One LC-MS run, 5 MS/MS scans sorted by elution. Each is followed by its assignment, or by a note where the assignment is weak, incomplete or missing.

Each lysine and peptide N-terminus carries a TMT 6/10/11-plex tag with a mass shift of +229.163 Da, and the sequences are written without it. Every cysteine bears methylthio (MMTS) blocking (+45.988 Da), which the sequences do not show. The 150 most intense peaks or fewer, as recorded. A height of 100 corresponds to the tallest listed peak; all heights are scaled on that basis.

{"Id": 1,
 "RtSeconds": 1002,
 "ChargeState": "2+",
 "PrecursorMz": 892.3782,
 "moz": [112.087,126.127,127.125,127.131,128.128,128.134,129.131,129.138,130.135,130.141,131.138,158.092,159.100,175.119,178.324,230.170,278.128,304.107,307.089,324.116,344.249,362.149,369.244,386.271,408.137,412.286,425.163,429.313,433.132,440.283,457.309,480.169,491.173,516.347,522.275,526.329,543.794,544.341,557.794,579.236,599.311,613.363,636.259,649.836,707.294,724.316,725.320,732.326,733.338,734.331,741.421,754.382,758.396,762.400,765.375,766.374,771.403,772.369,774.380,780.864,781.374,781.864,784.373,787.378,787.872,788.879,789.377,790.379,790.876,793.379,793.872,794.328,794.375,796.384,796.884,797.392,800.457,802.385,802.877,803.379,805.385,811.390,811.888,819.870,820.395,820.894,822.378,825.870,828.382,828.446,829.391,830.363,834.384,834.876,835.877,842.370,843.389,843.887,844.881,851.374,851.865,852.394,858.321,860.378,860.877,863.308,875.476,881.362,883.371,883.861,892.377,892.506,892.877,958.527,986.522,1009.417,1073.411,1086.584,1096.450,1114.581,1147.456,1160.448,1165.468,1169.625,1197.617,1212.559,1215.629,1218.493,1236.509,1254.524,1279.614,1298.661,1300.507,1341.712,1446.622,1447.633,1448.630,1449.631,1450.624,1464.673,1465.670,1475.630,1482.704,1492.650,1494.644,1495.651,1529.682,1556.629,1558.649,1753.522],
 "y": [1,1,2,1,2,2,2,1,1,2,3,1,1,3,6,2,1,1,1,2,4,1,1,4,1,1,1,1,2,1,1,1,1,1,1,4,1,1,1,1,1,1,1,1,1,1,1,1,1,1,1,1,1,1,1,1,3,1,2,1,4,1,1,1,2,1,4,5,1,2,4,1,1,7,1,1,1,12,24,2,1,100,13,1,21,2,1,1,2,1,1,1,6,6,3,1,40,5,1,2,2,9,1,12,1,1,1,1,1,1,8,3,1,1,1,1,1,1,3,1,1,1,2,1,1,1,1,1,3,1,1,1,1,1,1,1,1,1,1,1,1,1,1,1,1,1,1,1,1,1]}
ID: RAS[+79.9663]SQSSAGAM[+15.9949]TCR - low, 60%; else RASS[+79.9663]QSSAGAM[+15.9949]TCR - very low, 30%
Localization is not certain.
Peak identities (first sequence):
| m/z | ion |
|---|---|
| 112.09 | immonium R-NH3 |
| 126.13 | tag reporter |
| 127.13 | tag reporter |
| 127.13 | tag reporter |
| 128.13 | tag reporter |
| 128.13 | tag reporter |
| 129.13 | tag reporter |
| 129.14 | tag reporter |
| 130.14 | tag reporter |
| 130.14 | tag reporter |
| 131.14 | tag reporter |
| 158.09 | y1-NH3 |
| 175.12 | y1 |
| 230.17 | cleaved tag |
| 307.09 | y2-NH3 |
| 324.12 | y2 |
| 386.27 | b1 |
| 408.14 | y3-NH3 |
| 425.16 | y3 |
| 429.31 | a2 |
| 440.28 | b2-NH3 |
| 457.31 | b2 |
| 522.28 | b9-H3PO4²⁺ |
| 526.33 | b3-H3PO4 |
| 557.79 | b10-H3PO4²⁺ |
| 579.24 | y5-CH4SO |
| 613.36 | b4-H3PO4 |
| 636.26 | y6-CH4SO |
| 707.29 | y7-CH4SO |
| 741.42 | b5-H3PO4 |
| 794.33 | y8-CH4SO |
| 822.38 | b5-NH3 |
| 828.45 | b6-H3PO4 |
| 843.39 | precursor-H3PO4²⁺ |
| 843.89 | precursor-H3PO4²⁺ iso1 |
| 858.32 | y8 |
| 860.38 | precursor-CH4SO²⁺ |
| 860.88 | precursor-CH4SO²⁺ iso1 |
| 881.36 | y9-CH4SO |
| 883.37 | precursor-H2O²⁺ |
| 883.86 | precursor-NH3²⁺ |
| 892.38 | precursor²⁺ |
| 892.88 | precursor²⁺ iso1 |
| 986.52 | b8-H3PO4 |
| 1009.42 | y10-CH4SO |
| 1073.41 | y10 |
| 1096.45 | y11-CH4SO |
| 1114.58 | b10-H3PO4 |
| 1160.45 | y11 |
| 1212.56 | b10 |
| 1300.51 | y13-H3PO4 |

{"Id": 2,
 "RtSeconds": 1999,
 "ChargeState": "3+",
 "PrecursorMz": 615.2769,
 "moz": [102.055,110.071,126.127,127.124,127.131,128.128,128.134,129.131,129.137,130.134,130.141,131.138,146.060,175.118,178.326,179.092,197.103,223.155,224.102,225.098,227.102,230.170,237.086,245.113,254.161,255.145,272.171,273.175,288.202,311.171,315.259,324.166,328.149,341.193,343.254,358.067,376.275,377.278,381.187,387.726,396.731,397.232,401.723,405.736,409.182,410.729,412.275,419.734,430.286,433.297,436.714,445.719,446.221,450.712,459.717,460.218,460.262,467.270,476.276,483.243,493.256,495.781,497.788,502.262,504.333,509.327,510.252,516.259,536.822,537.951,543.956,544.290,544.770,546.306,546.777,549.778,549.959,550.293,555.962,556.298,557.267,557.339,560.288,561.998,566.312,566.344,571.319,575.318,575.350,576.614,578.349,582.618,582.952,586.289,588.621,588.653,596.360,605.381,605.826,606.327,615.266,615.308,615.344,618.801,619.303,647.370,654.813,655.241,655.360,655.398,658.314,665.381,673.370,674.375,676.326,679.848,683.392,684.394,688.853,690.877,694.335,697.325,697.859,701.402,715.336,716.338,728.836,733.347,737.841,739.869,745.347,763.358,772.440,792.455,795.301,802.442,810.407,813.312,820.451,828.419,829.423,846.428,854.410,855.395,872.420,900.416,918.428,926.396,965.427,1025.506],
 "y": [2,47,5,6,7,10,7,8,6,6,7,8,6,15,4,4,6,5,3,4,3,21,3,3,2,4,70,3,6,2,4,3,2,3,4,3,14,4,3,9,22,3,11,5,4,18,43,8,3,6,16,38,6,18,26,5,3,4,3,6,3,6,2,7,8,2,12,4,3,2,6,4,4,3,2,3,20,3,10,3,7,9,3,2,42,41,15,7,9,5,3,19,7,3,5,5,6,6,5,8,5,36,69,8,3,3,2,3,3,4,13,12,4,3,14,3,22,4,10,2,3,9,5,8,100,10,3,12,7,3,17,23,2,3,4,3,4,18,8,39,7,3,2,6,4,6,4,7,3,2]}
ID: LS[+79.9663]PSSHIGTSES[+79.9663]PR - very high, 98%
Peak identities:
| m/z | ion |
|---|---|
| 102.06 | immonium E |
| 110.07 | immonium H |
| 126.13 | tag reporter |
| 127.12 | tag reporter |
| 127.13 | tag reporter |
| 128.13 | tag reporter |
| 128.13 | tag reporter |
| 129.13 | tag reporter |
| 129.14 | tag reporter |
| 130.13 | tag reporter |
| 130.14 | tag reporter |
| 131.14 | tag reporter |
| 175.12 | y1 |
| 197.10 | int SH-CO |
| 225.10 | int SH |
| 230.17 | cleaved tag |
| 254.16 | y2-H2O |
| 255.15 | y2-NH3 |
| 272.17 | y2 |
| 273.18 | y2 iso1 |
| 315.26 | a1 |
| 341.19 | y3-H3PO4 |
| 343.25 | b1 |
| 409.18 | int PSSH |
| 410.73 | b6-H3PO4²⁺ |
| 412.28 | b2-H3PO4 |
| 450.71 | b6-H2O²⁺ |
| 459.72 | b6²⁺ |
| 460.22 | b6²⁺ iso1 |
| 467.27 | b7-H3PO4²⁺ |
| 483.24 | y9-H3PO4²⁺ |
| 495.78 | b8-H3PO4²⁺ |
| 509.33 | b3-H3PO4 |
| 510.25 | b2 |
| 516.26 | b7²⁺ |
| 544.77 | b8²⁺ |
| 546.31 | b9-H3PO4²⁺ |
| 557.27 | y5-H3PO4 |
| 582.62 | precursor-H3PO4³⁺ |
| 582.95 | precursor-H3PO4³⁺ iso1 |
| 586.29 | b9-H2O²⁺ |
| 596.36 | b4-H3PO4 |
| 618.80 | y12-H3PO4²⁺ |
| 619.30 | y12-H3PO4²⁺ iso1 |
| 655.24 | y5 |
| 658.31 | y6-H3PO4 |
| 676.33 | b4-H2O |
| 683.39 | b5-H3PO4 |
| 684.39 | b5-H3PO4 iso1 |
| 694.34 | b4 |
| 715.34 | y7-H3PO4 |
| 716.34 | y7-H3PO4 iso1 |
| 737.84 | b12-H3PO4²⁺ |
| 763.36 | b5-H2O |
| 795.30 | y7-H2O |
| 813.31 | y7 |
| 820.45 | b6-H3PO4 |
| 828.42 | y8-H3PO4 |
| 829.42 | y8-H3PO4 iso1 |
| 900.42 | b6-H2O |
| 918.43 | b6 |
| 926.40 | y8 |

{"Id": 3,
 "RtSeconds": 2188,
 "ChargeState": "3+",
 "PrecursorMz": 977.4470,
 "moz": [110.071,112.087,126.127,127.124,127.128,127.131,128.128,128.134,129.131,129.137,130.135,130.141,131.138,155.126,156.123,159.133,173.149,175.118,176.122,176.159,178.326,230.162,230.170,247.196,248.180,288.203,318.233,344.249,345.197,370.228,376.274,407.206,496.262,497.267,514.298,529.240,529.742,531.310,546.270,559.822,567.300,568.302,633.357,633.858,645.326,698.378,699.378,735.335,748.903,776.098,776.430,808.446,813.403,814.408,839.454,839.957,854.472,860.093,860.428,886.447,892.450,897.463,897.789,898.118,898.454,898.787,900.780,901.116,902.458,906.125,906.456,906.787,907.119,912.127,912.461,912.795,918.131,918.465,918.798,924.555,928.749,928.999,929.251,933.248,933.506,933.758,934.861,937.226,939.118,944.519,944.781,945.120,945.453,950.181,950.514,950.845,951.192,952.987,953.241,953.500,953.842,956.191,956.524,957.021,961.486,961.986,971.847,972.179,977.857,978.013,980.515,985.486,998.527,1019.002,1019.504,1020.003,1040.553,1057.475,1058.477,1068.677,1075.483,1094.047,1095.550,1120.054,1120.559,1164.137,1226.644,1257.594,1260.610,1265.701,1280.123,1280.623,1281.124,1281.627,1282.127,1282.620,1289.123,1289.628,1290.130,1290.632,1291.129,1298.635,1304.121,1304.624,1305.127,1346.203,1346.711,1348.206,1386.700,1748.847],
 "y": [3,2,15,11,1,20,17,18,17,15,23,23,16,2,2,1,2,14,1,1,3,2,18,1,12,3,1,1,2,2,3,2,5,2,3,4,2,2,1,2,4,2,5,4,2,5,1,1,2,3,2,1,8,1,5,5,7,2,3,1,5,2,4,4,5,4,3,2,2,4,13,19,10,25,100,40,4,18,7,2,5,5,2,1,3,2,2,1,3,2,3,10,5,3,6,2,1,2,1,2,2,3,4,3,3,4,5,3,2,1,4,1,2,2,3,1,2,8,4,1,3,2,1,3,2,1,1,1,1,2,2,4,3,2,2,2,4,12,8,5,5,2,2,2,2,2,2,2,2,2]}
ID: AS[+79.9663]RGDDEDIST[+79.9663]EFGHKAPSHR - low, 60%; else AS[+79.9663]RGDDEDIS[+79.9663]TEFGHKAPSHR - low, 40%
Localization is not certain.
Peak identities (first sequence):
| m/z | ion |
|---|---|
| 110.07 | immonium H |
| 112.09 | immonium R-NH3 |
| 126.13 | tag reporter |
| 127.12 | tag reporter |
| 127.13 | tag reporter |
| 127.13 | tag reporter |
| 128.13 | tag reporter |
| 128.13 | tag reporter |
| 129.13 | tag reporter |
| 129.14 | tag reporter |
| 130.14 | tag reporter |
| 130.14 | tag reporter |
| 131.14 | tag reporter |
| 175.12 | y1 |
| 176.12 | y1 iso1 |
| 230.17 | cleaved tag |
| 370.23 | b2-H3PO4 |
| 407.21 | b6-H3PO4²⁺ |
| 496.26 | y4 |
| 497.27 | y4 iso1 |
| 529.24 | b8-H3PO4²⁺ |
| 529.74 | b8-H3PO4²⁺ iso1 |
| 531.31 | y7²⁺ |
| 559.82 | y8²⁺ |
| 567.30 | y5 |
| 568.30 | y5 iso1 |
| 633.36 | y9²⁺ |
| 633.86 | y9²⁺ iso1 |
| 698.38 | b5-H3PO4 |
| 699.38 | b5-H3PO4 iso1 |
| 813.40 | b6-H3PO4 |
| 814.41 | b6-H3PO4 iso1 |
| 839.45 | y13-H3PO4²⁺ |
| 839.96 | y13-H3PO4²⁺ iso1 |
| 924.56 | y6 |
| 944.78 | precursor-H3PO4³⁺ |
| 961.49 | y15-H3PO4²⁺ |
| 961.99 | y15-H3PO4²⁺ iso1 |
| 1019.00 | y16-H3PO4²⁺ |
| 1019.50 | y16-H3PO4²⁺ iso1 |
| 1020.00 | y16-H3PO4²⁺ iso2 |
| 1057.48 | b8-H3PO4 |
| 1058.48 | b8-H3PO4 iso1 |
| 1257.59 | b10-H3PO4 |
| 1265.70 | y9 |

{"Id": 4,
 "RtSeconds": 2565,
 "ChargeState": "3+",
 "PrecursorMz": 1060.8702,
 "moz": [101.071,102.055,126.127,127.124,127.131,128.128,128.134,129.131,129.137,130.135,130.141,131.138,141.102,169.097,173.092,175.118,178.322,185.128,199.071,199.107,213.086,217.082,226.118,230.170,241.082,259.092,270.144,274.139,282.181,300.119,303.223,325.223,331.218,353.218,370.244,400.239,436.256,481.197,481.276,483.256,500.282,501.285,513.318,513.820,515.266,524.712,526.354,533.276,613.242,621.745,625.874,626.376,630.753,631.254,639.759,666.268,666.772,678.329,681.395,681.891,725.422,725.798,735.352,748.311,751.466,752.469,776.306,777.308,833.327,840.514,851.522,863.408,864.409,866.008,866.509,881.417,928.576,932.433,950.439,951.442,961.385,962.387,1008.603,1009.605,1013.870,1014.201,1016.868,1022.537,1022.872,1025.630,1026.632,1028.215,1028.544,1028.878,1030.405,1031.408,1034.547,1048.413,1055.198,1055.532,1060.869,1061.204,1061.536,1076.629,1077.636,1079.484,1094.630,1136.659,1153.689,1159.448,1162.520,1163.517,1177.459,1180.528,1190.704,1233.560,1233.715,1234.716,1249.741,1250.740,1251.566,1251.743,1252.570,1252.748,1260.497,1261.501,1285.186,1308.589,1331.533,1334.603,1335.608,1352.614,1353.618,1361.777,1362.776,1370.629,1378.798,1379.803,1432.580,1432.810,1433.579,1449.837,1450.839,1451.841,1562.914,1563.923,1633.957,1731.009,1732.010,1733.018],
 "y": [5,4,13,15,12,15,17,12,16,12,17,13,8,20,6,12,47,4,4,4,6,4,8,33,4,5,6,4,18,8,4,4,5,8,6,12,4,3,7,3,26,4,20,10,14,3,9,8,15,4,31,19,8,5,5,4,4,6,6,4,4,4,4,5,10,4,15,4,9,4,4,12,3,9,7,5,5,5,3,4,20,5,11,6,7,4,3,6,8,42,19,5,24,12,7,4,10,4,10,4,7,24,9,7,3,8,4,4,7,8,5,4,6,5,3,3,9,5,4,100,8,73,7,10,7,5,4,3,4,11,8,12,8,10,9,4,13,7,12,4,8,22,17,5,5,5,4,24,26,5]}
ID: TS[+79.9663]DYGQSETATPALAQPQPAKPVER - high, 95%
Peak identities:
| m/z | ion |
|---|---|
| 101.07 | immonium Q |
| 102.06 | immonium E |
| 126.13 | tag reporter |
| 127.12 | tag reporter |
| 127.13 | tag reporter |
| 128.13 | tag reporter |
| 128.13 | tag reporter |
| 129.13 | tag reporter |
| 129.14 | tag reporter |
| 130.14 | tag reporter |
| 130.14 | tag reporter |
| 131.14 | tag reporter |
| 141.10 | int PA-CO |
| 169.10 | int PA |
| 173.09 | int TA |
| 175.12 | y1 |
| 185.13 | int AL |
| 199.07 | int SE-H2O |
| 199.11 | int TP |
| 217.08 | int SE |
| 226.12 | int QP |
| 230.17 | cleaved tag |
| 270.14 | int ATP |
| 274.14 | int TAT |
| 282.18 | int PAL |
| 303.22 | a1 |
| 331.22 | b1 |
| 353.22 | int PALA |
| 400.24 | b2-H3PO4 |
| 481.28 | int PALAQ |
| 483.26 | y4-NH3 |
| 500.28 | y4 |
| 501.29 | y4 iso1 |
| 513.32 | y7²⁺ |
| 513.82 | y7²⁺ iso1 |
| 515.27 | b3-H3PO4 |
| 526.35 | int PAK |
| 613.24 | b3 |
| 625.87 | y9²⁺ |
| 626.38 | y9²⁺ iso1 |
| 678.33 | b4-H3PO4 |
| 681.40 | y10-NH3²⁺ |
| 681.89 | y10-NH3²⁺ iso1 |
| 725.42 | y11²⁺ |
| 735.35 | b5-H3PO4 |
| 748.31 | a4 |
| 751.47 | int PQPAK |
| 752.47 | int PQPAK iso1 |
| 776.31 | b4 |
| 777.31 | b4 iso1 |
| 833.33 | b5 |
| 840.51 | y5-NH3 |
| 851.52 | int PAKPVE |
| 863.41 | b6-H3PO4 |
| 864.41 | b6-H3PO4 iso1 |
| 866.01 | y14²⁺ |
| 866.51 | y14²⁺ iso1 |
| 928.58 | y6 |
| 950.44 | b7-H3PO4 |
| 951.44 | b7-H3PO4 iso1 |
| 961.39 | b6 |
| 962.39 | b6 iso1 |
| 1008.60 | y7-NH3 |
| 1009.61 | y7-NH3 iso1 |
| 1025.63 | y7 |
| 1026.63 | y7 iso1 |
| 1028.22 | precursor-H3PO4³⁺ |
| 1030.41 | b7-H2O |
| 1031.41 | b7-H2O iso1 |
| 1048.41 | b7 |
| 1055.20 | precursor-NH3³⁺ |
| 1055.53 | precursor-NH3³⁺ iso1 |
| 1060.87 | precursor³⁺ |
| 1061.20 | precursor³⁺ iso1 |
| 1061.54 | precursor³⁺ iso2 |
| 1079.48 | b8-H3PO4 |
| 1136.66 | y8-NH3 |
| 1153.69 | y8 |
| 1159.45 | b8-H2O |
| 1177.46 | b8 |
| 1180.53 | b9-H3PO4 |
| 1233.72 | y9-NH3 |
| 1234.72 | y9-NH3 iso1 |
| 1250.74 | y9 |
| 1251.57 | b10-H3PO4 |
| 1251.74 | y9 iso1 |
| 1252.57 | b10-H3PO4 iso1 |
| 1252.75 | y9 iso2 |
| 1260.50 | b9-H2O |
| 1261.50 | b9-H2O iso1 |
| 1331.53 | b10-H2O |
| 1352.61 | b11-H3PO4 |
| 1353.62 | b11-H3PO4 iso1 |
| 1361.78 | y10-NH3 |
| 1362.78 | y10-NH3 iso1 |
| 1378.80 | y10 |
| 1379.80 | y10 iso1 |
| 1432.58 | b11-H2O |
| 1432.81 | y11-NH3 |
| 1433.58 | b11-H2O iso1 |
| 1449.84 | y11 |
| 1450.84 | y11 iso1 |
| 1451.84 | y11 iso2 |
| 1562.91 | y12 |
| 1563.92 | y12 iso1 |
| 1633.96 | y13 |
| 1731.01 | y14 |
| 1732.01 | y14 iso1 |
| 1733.02 | y14 iso2 |

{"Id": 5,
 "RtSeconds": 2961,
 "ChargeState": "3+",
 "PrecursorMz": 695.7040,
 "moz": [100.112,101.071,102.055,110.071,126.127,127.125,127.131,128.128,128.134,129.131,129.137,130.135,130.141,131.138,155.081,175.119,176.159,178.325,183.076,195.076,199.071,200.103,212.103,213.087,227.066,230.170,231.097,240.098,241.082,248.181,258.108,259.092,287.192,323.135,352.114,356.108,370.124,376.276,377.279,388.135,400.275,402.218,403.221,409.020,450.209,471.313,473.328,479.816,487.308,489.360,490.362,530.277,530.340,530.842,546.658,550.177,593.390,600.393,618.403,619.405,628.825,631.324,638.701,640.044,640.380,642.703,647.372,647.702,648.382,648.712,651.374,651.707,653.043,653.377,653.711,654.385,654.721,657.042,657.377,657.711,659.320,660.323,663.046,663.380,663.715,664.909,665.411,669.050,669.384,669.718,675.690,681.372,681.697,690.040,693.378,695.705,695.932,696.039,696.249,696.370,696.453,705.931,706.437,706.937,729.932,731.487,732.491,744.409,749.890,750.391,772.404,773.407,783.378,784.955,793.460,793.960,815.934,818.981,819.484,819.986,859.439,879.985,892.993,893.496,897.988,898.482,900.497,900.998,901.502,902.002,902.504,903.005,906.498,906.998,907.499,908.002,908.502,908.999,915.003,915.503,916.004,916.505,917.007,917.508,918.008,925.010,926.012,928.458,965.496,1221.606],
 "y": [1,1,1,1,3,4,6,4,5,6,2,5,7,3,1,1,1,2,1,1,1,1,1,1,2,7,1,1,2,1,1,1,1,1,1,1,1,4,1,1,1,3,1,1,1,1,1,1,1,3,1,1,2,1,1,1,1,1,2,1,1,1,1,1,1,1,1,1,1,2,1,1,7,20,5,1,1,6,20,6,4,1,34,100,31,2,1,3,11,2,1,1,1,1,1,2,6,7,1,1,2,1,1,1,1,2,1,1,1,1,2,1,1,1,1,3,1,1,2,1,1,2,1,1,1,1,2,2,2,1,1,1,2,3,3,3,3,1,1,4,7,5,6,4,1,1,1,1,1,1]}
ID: GDQELS[+79.9663]STARLEIK - low, 55%; else GDQELSS[+79.9663]TARLEIK - low, 40%
Localization is not certain.
Peak identities (first sequence):
| m/z | ion |
|---|---|
| 101.07 | immonium Q |
| 102.06 | immonium E |
| 126.13 | tag reporter |
| 127.13 | tag reporter |
| 127.13 | tag reporter |
| 128.13 | tag reporter |
| 128.13 | tag reporter |
| 129.13 | tag reporter |
| 129.14 | tag reporter |
| 130.14 | tag reporter |
| 130.14 | tag reporter |
| 131.14 | tag reporter |
| 230.17 | cleaved tag |
| 287.19 | b1 |
| 376.28 | y1 |
| 377.28 | y1 iso1 |
| 402.22 | b2 |
| 403.22 | b2 iso1 |
| 479.82 | y6²⁺ |
| 489.36 | y2 |
| 490.36 | y2 iso1 |
| 530.28 | b3 |
| 530.34 | y7²⁺ |
| 530.84 | y7²⁺ iso1 |
| 600.39 | y3-H2O |
| 618.40 | y3 |
| 619.41 | y3 iso1 |
| 628.83 | b10-H3PO4²⁺ |
| 631.32 | a4 |
| 659.32 | b4 |
| 660.32 | b4 iso1 |
| 663.05 | precursor-H3PO4³⁺ |
| 664.91 | y10-H3PO4²⁺ |
| 665.41 | y10-H3PO4²⁺ iso1 |
| 695.71 | precursor³⁺ |
| 731.49 | y4 |
| 732.49 | y4 iso1 |
| 744.41 | a5 |
| 749.89 | b12-H3PO4²⁺ |
| 750.39 | b12-H3PO4²⁺ iso1 |
| 772.40 | b5 |
| 773.41 | b5 iso1 |
| 793.46 | y12-H3PO4²⁺ |
| 928.46 | b7-H3PO4 |

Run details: In terms of species, the sample is from Mus musculus. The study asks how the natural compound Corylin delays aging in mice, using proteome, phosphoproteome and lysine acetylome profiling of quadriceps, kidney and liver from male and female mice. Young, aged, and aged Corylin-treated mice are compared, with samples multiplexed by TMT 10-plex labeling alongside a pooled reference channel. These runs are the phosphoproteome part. Recorded for this sample: strain: C57BL/6J; material: quadriceps muscle; extract: TiO2 phosphopeptide enrichment (acetyl-lysine flow-through); sex: female; mixed groups: young, aged, aged + Corylin, pooled reference. Peptides were produced with trypsin as the protease. The mass spectrometer was Orbitrap Fusion Lumos.